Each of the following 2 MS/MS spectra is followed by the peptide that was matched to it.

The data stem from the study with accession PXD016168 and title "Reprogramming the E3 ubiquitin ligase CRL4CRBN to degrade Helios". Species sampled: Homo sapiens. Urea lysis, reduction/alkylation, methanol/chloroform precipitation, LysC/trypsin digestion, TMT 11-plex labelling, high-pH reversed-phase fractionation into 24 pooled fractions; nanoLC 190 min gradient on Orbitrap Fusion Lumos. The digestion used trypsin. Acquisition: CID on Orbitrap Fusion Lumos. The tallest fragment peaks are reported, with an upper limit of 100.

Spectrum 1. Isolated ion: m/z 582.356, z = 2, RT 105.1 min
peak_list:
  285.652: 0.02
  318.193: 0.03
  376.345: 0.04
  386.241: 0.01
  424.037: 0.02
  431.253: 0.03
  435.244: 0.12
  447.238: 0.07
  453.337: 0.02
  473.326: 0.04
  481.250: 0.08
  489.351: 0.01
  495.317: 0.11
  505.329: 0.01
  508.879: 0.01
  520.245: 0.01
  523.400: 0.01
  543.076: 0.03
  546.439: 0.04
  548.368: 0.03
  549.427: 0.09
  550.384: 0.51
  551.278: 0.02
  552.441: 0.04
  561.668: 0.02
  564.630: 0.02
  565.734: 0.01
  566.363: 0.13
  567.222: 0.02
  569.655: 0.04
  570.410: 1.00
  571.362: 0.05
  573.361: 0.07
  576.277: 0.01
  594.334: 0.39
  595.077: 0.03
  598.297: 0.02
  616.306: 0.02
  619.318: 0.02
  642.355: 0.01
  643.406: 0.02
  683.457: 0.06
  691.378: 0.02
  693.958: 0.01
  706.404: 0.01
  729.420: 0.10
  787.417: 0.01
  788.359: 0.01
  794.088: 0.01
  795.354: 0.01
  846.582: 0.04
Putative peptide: FAVYLPPK[TMT6plex]
Posterior probability: 98%
Ion assignments:
y2: 473.326
y4: 683.457
b3: 318.193
b4: 481.250
b5: 594.334
b6: 691.378
parent-18^2+: 573.361

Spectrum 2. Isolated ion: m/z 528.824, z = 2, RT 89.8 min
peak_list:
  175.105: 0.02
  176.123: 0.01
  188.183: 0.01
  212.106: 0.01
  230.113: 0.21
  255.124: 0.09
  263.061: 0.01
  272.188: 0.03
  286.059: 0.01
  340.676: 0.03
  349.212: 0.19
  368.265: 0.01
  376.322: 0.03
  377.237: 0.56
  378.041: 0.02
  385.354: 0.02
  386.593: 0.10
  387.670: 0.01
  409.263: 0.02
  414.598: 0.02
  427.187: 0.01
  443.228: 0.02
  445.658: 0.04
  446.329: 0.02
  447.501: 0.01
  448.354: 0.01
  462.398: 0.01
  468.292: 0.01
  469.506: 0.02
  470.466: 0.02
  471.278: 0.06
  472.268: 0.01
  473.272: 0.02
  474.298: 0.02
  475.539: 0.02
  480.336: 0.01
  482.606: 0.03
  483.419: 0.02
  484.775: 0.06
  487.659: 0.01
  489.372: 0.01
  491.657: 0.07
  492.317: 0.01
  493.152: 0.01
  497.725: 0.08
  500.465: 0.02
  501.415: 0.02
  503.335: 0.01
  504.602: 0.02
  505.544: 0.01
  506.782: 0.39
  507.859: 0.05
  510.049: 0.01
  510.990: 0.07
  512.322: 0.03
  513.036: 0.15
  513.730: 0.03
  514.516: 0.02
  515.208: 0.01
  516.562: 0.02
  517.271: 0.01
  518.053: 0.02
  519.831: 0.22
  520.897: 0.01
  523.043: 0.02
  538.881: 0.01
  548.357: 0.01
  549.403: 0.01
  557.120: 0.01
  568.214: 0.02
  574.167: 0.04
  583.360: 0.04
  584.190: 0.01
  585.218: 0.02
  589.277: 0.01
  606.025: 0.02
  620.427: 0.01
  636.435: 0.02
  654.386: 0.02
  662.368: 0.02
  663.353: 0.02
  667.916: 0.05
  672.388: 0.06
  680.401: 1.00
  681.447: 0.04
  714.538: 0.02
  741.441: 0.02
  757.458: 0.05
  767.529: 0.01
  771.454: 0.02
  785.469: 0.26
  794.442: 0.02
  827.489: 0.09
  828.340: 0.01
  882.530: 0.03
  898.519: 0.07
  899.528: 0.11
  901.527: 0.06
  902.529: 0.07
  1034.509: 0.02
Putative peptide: [TMT6plex]-FPPTLPR
Posterior probability: 98%
Ion assignments:
y5: 583.360
y6: 680.401
b1: 377.237
b2: 474.298
b4: 672.388
b5: 785.469
b6: 882.530
y4-18: 468.292
b4-18: 654.386
parent-18^2+: 519.831